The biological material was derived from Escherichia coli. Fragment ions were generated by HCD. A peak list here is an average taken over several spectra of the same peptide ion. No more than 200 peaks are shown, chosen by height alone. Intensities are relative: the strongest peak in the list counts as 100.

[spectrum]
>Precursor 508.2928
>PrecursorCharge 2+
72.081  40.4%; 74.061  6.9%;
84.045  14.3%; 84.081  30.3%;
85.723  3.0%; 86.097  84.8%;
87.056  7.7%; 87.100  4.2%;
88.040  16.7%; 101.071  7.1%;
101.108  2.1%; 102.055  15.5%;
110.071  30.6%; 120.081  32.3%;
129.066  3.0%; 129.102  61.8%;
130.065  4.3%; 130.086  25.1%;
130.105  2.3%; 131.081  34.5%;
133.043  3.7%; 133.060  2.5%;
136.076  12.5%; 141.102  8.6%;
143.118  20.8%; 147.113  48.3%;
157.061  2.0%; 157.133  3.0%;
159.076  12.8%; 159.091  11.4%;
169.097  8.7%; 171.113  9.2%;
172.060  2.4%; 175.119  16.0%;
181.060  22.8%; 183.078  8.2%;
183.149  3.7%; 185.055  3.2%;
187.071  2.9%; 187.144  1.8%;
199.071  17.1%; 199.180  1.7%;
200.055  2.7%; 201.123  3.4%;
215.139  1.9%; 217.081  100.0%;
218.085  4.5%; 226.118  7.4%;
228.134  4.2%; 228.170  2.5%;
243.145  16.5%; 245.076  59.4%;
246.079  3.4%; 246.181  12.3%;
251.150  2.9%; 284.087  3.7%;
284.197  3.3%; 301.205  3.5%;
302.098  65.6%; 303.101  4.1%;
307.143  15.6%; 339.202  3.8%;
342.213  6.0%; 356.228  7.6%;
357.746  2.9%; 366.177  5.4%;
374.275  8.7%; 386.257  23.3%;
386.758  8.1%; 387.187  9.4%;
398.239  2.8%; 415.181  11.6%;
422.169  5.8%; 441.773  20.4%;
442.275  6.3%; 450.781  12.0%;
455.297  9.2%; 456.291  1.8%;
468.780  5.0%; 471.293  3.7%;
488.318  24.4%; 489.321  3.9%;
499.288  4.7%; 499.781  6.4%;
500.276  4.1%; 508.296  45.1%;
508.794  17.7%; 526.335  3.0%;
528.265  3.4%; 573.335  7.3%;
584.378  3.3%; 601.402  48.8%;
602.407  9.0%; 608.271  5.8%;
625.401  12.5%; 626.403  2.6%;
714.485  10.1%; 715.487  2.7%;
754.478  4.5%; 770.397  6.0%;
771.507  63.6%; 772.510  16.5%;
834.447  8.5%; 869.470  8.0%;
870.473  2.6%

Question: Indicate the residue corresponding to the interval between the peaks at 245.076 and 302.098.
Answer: Measured gap 57.022 versus residue mass 57.021: a match to glycine (G).

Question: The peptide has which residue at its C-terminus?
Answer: Lysine [K].

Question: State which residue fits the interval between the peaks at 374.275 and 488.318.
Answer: It works out to 114.043, which fits asparagine (N) (residue mass 114.043).

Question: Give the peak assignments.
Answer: y(1) +K (147.113) | y(2) +V (246.181) | y(3) +K (374.275) | y(4) +N (488.318) | y(5) +L (601.402) | y(5)^2 (301.205) | y(6) +L (714.485) | y(6)^2 (357.746) | y(7) +G (771.507) | y(7)^2 (386.257) | y(8)^2 +E (450.781) | b(2) +DE (245.076) | b(3) +G (302.098) | b(4) +L (415.181) | b(5) +L (528.265) | b(7) +NK (770.397) | b(8) +V (869.470) | y(1)-18 (129.102) | y(1)-17 (130.086) | y(2)-18 (228.170) | y(4)-17 (471.293) | y(5)-17 (584.378) | y(7)-17 (754.478) | y(8)-18^2 (441.773) | b(3)-18 (284.087) | a(1) (88.040) | a(2) (217.081) | a(4) (387.187) | a(5) (500.276) | precursor-18^2 (499.288) | precursor-17^2 (499.781) | precursor^2 (508.296) | GL-28 internal (143.118) | EG-28 internal (159.076) | GL internal (171.113) | EG internal (187.071) | LN internal (228.134) | NK internal (243.145) | GLL internal (284.197) | NKV internal (342.213) | LNK internal (356.228) | GLLN internal (398.239) | LNKV internal (455.297) | imm(V) (72.081) | imm(E-18) (84.045) | imm(K-17) (84.081) | imm(L/I) (86.097) | imm(N) (87.056) | imm(K) (101.108) | imm(E) (102.055) | imm(L/I) 13C (87.100) | y(1)-18 13C (130.105) | a(2) 13C (218.085) | b(2) 13C (246.079) | b(3) 13C (303.101) | y(7)^2 13C (386.758) | y(8)-18^2 13C (442.275) | y(4) 13C (489.321) | precursor^2 13C (508.794) | y(5) 13C (602.407) | y(6) 13C (715.487) | y(7) 13C (772.510) | b(8) 13C (870.473)

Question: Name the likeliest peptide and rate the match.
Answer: DEGLLNKVK
Chance of being right: 99%

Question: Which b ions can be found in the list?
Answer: b2, b3, b4, b5, b7 and b8.